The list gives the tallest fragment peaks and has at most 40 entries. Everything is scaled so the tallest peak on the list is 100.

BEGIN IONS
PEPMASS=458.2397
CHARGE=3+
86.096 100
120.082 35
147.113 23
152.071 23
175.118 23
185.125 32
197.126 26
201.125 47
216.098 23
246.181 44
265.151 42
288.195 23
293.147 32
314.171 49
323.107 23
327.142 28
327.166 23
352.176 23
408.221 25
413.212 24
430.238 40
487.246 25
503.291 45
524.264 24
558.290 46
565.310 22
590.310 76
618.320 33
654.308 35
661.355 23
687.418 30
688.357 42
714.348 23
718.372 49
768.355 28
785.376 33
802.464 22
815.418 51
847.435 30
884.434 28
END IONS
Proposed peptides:
  IAELMPGASGAEVK (confidence 99%)
Modified residues: none
Molecular formula: C59H101N15O20S
Theoretical neutral mass: 1371.7068 Da
Bonds covered: 9 of 13
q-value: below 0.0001
Order not fixed by the main ion series: I1-A2, L4-M5, G10-E12
Peaks accounted for: y(1) at 147.113, y(2) at 246.181, y(5) at 503.291, y(6) at 590.310, y(7) at 661.355, y(8) at 718.372, y(9) at 815.418, y(9)²⁺ at 408.221, b(2) at 185.125, b(3) at 314.171, b(5) at 558.290, internal GAS at 216.098, imm(L/I) at 86.096

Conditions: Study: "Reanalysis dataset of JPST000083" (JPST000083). Sample species: Homo sapiens. The sample: strain: 414C2 induced pluripotent stem cell line; material: cells. The sample was digested using trypsin. Data acquired on TripleTOF 5600.